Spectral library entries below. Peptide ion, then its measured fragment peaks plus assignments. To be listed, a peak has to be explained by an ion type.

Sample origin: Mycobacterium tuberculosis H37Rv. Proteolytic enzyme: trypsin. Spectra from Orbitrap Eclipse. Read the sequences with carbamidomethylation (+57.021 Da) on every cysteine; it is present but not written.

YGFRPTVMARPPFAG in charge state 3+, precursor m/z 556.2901
productMz:120.081 h:507 ion:imm(F)
productMz:136.076 h:855 ion:imm(Y)
productMz:147.076 h:161 ion:y2
productMz:488.249 h:250 ion:y5
productMz:590.310 h:609 ion:b10 2+
productMz:704.362 h:154 ion:b6-H2O
productMz:715.396 h:549 ion:y7
productMz:722.366 h:212 ion:b6
productMz:723.891 h:330 ion:y13 2+
productMz:752.399 h:999 ion:y14 2+
productMz:760.897 h:793 ion:b13 2+
productMz:821.432 h:288 ion:b7
productMz:846.428 h:500 ion:y8
productMz:1143.583 h:149 ion:y11
Estimated probability: 0.99

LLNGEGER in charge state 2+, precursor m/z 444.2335
productMz:158.092 h:34 ion:y1-NH3
productMz:159.076 h:21 ion:internal GE-CO
productMz:172.071 h:20 ion:internal NG
productMz:175.119 h:178 ion:y1
productMz:187.071 h:21 ion:internal GE
productMz:199.180 h:472 ion:a2
productMz:227.176 h:83 ion:b2
productMz:228.134 h:11 ion:internal LN
productMz:287.137 h:12 ion:y2-NH3
productMz:301.113 h:27 ion:internal NGE
productMz:304.163 h:11 ion:y2
productMz:344.157 h:49 ion:y3-NH3
productMz:361.183 h:191 ion:y3
productMz:472.212 h:14 ion:y4-H2O
productMz:490.226 h:42 ion:y4
productMz:530.221 h:15 ion:y5-NH3
productMz:547.248 h:249 ion:y5
productMz:644.265 h:243 ion:y6-NH3
productMz:661.290 h:999 ion:y6
productMz:757.347 h:73 ion:y7-NH3
productMz:774.374 h:255 ion:y7
Estimated probability: 0.99

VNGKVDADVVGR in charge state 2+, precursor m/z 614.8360
productMz:175.119 h:353 ion:y1
productMz:186.124 h:234 ion:a2
productMz:214.119 h:82 ion:b2
productMz:232.141 h:99 ion:y2
productMz:382.209 h:114 ion:b4-NH3
productMz:430.279 h:263 ion:y4
productMz:498.303 h:117 ion:b5
productMz:508.282 h:127 ion:y10 2+
productMz:545.305 h:126 ion:y5
productMz:565.306 h:246 ion:y11 2+
productMz:605.833 h:109 ion:precursor-H2O 2+
productMz:606.323 h:207 ion:precursor-NH3 2+
productMz:731.371 h:786 ion:y7
productMz:830.436 h:999 ion:y8
productMz:958.535 h:76 ion:y9
productMz:1015.555 h:390 ion:y10
Estimated probability: 0.99

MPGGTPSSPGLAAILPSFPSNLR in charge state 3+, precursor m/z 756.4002
productMz:120.080 h:39 ion:imm(F)
productMz:297.155 h:45 ion:internal SNL-H2O
productMz:315.166 h:50 ion:internal SNL
productMz:329.144 h:46 ion:internal SSPG
productMz:339.202 h:37 ion:internal PGLA
productMz:410.239 h:33 ion:internal PGLAA
productMz:426.196 h:32 ion:internal PSSPG
productMz:444.194 h:68 ion:b5
productMz:459.246 h:119 ion:y8 2+
productMz:497.238 h:46 ion:internal PGGTPS
productMz:586.330 h:147 ion:y5
productMz:697.298 h:51 ion:b8-H2O
productMz:715.310 h:32 ion:b8
productMz:733.398 h:62 ion:y6
productMz:820.432 h:77 ion:y7
productMz:869.383 h:117 ion:b10
productMz:900.462 h:36 ion:y8-NH3
productMz:917.484 h:999 ion:y8
productMz:982.466 h:69 ion:b11
productMz:1030.567 h:138 ion:y9
productMz:1053.504 h:62 ion:b12
productMz:1106.538 h:52 ion:b13-H2O
productMz:1124.541 h:266 ion:b13
productMz:1143.655 h:35 ion:y10
productMz:1237.624 h:69 ion:b14
Estimated probability: 0.99

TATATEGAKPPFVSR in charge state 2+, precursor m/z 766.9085
productMz:145.097 h:134 ion:a2
productMz:173.092 h:201 ion:b2
productMz:175.119 h:350 ion:y1
productMz:256.129 h:194 ion:b3-H2O
productMz:274.139 h:126 ion:b3
productMz:327.165 h:103 ion:b4-H2O
productMz:428.216 h:115 ion:b5-H2O
productMz:630.340 h:113 ion:y12 2+
productMz:702.392 h:999 ion:y6
productMz:830.494 h:150 ion:y7
productMz:901.528 h:159 ion:y8
productMz:958.549 h:399 ion:y9
productMz:1087.587 h:246 ion:y10
productMz:1188.633 h:125 ion:y11
productMz:1189.636 h:179 ion:y11 iso1
Estimated probability: 0.99